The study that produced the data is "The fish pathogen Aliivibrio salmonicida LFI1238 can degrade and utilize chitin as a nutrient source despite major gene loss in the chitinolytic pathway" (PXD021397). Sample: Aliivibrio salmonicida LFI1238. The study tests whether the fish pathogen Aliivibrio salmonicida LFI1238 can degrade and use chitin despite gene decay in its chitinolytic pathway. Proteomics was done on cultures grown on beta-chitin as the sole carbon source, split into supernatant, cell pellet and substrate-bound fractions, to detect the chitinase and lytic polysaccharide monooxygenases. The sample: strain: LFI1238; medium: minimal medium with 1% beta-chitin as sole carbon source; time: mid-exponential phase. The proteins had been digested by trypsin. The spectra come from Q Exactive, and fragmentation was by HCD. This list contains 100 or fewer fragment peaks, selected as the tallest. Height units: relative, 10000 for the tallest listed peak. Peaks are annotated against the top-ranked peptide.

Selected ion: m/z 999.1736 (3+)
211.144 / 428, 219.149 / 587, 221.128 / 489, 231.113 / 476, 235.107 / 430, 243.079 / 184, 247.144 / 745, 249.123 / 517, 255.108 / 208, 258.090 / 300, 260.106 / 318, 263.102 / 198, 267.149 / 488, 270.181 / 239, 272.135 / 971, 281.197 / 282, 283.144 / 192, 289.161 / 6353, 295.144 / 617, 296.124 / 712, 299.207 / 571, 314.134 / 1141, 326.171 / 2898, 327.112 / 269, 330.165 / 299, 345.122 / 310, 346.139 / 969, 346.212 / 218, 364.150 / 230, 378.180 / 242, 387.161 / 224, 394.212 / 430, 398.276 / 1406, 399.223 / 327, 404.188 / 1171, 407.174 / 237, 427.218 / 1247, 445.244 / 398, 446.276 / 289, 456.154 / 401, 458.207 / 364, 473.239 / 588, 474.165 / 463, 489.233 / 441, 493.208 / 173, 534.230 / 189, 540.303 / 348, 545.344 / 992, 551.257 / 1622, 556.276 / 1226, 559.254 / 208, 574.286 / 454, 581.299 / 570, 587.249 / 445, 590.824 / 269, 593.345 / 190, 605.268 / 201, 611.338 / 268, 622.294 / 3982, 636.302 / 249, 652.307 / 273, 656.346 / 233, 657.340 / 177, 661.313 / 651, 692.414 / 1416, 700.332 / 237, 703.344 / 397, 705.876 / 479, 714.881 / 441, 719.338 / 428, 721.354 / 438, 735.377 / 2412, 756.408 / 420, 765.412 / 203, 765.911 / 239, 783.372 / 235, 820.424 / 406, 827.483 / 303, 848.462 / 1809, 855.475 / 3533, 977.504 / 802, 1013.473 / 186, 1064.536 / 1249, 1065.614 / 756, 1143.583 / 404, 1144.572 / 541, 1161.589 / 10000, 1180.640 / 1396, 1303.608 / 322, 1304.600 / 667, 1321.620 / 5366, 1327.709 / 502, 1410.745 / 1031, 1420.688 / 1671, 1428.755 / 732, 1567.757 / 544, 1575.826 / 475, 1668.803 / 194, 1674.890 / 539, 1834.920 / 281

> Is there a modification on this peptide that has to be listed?
Yes. Modification list: carbamidomethylation on C15.

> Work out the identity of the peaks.
| m/z | ion |
|---|---|
| 289.161 | y2 |
| 404.188 | y3 |
| 551.257 | y4 |
| 622.294 | y5 |
| 735.377 | y6 |
| 848.462 | y7 |
| 977.504 | y8 |
| 1064.536 | y9 |
| 1161.589 | y10 |
| 581.299 | y10^2 |
| 1321.620 | y11 |
| 661.313 | y11^2 |
| 1420.688 | y12 |
| 1567.757 | y13 |
| 1668.803 | y14 |
| 299.207 | b3 |
| 398.276 | b4 |
| 545.344 | b5 |
| 692.414 | b6 |
| 855.475 | b7 |
| 1065.614 | b9 |
| 1180.640 | b10 |
| 590.824 | b10^2 |
| 1327.709 | b11 |
| 1428.755 | b12 |
| 714.881 | b12^2 |
| 1575.826 | b13 |
| 1674.890 | b14 |
| 1834.920 | b15 |
| 272.135 | y2-NH3 |
| 387.161 | y3-NH3 |
| 534.230 | y4-NH3 |
| 605.268 | y5-NH3 |
| 1143.583 | y10-H2O |
| 1144.572 | y10-NH3 |
| 1303.608 | y11-H2O |
| 1304.600 | y11-NH3 |
| 652.307 | y11-H2O^2 |
| 281.197 | b3-H2O |
| 1410.745 | b12-H2O |
| 705.876 | b12-H2O^2 |
| 827.483 | a7 |
| 211.144 | internal PL |
| 219.149 | internal VF-CO |
| 221.128 | internal FT-CO |
| 231.113 | internal FT-H2O |
| 235.107 | internal DF-CO |
| 247.144 | internal VF |
| 249.123 | internal FT |
| 258.090 | internal C[Carbamidomethyl]P |
| 260.106 | internal VC[Carbamidomethyl] |
| 263.102 | internal DF |
| 267.149 | internal FF-CO |
| 270.181 | internal AVV |
| 295.144 | internal FF |
| 296.124 | internal PSE-H2O |
| 314.134 | internal PSE |
| 326.171 | internal PLD |
| 327.112 | internal C[Carbamidomethyl]PS-H2O |
| 330.165 | internal SEL |
| 345.122 | internal C[Carbamidomethyl]PS |
| 346.139 | internal DFT-H2O |
| 346.212 | internal VVF |
| 364.150 | internal DFT |
| 394.212 | internal VFF |
| 407.174 | internal FVC[Carbamidomethyl] |
| 427.218 | internal PSEL |
| 458.207 | internal FFY |
| 473.239 | internal PLDF |
| 474.165 | internal C[Carbamidomethyl]PSE |
| 489.233 | internal YPLD |
| 540.303 | internal PSELI |
| 574.286 | internal PLDFT |
| 611.338 | internal PSELIA |
| 721.354 | internal PLDFTF |

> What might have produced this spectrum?
KAVVFFYPLDFTFVC[Carbamidomethyl]PSELIAFDNR 99%

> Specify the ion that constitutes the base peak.
m/z: 1161.589 | Ion: y10 | Description: the last 10 residues (PSELIAFDNR), charge 1+